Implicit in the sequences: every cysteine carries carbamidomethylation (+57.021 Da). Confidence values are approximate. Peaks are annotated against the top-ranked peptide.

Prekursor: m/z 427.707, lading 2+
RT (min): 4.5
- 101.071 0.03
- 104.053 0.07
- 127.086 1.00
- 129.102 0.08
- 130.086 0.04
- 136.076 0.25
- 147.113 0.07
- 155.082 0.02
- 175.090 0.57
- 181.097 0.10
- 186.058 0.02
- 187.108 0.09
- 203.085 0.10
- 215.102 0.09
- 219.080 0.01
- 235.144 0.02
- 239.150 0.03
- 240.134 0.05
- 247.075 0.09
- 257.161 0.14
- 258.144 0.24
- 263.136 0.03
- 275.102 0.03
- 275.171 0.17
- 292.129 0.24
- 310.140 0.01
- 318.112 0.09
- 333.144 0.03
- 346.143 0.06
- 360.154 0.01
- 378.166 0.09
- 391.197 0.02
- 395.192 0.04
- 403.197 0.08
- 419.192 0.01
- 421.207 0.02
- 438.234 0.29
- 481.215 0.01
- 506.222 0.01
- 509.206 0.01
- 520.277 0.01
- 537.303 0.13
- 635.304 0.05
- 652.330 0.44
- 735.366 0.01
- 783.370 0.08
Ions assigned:
175.090	a2
652.330	y5
438.234	y3
136.076	Y immonium
292.129	YQ internal
258.144	y2-NH3
275.171	y2
257.161	y2-H2O
537.303	y4
203.085	b2
187.108	DV-CO internal
215.102	DV internal
318.112	b3
378.166	DVY internal
247.075	MD internal
129.102	y1-H2O
783.370	y6
147.113	y1
104.053	M immonium
346.143	MDV internal
635.304	y5-NH3
130.086	y1-NH3
101.071	Q immonium
263.136	VY internal
421.207	y3-NH3
235.144	VY-CO internal
391.197	VYQ internal
506.222	DVYQ internal
520.277	y4-NH3
219.080	MD-CO internal
509.206	MDVY internal
419.192	p-NH3++
Interpretation: AMDVYQK
Certainty: 0.99
Chemical formula: C37H59N9O12S | Matched intensity: 72% | Bonds covered: 6 of 6 | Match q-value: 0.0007

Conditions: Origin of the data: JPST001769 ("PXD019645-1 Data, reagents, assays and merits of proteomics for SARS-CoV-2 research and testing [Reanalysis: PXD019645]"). Protein digestion was performed with trypsin. Run on Orbitrap Fusion Lumos.